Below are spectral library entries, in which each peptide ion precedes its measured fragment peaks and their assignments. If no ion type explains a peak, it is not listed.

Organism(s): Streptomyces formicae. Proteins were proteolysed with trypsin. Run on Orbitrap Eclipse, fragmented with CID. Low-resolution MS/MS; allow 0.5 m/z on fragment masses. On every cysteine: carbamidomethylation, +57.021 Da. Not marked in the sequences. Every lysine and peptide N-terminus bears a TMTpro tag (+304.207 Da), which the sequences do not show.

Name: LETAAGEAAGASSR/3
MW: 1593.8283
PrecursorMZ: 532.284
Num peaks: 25
262.11 19 y2
349.21 31 y3
350.17 6 y3 isotope
395.72 17 b5^2+
420.23 25 y4
421.21 6 y4 isotope
424.28 11 b6^2+
477.22 98 y5
478.22 33 y5 isotope
488.74 58 b7^2+
524.28 49 b8^2+
547.35 6 b2
548.27 40 y6
549.22 14 y6 isotope
559.77 100 b9^2+
588.33 30 b10^2+
619.29 18 y7
620.28 8 y7 isotope
623.84 34 b11^2+
667.82 37 b12^2+
702.15 11 b13-H2O^2+
719.44 10 b4
790.48 15 b5
805.37 7 y9
806.21 3 y9 isotope
Match probability: 0.99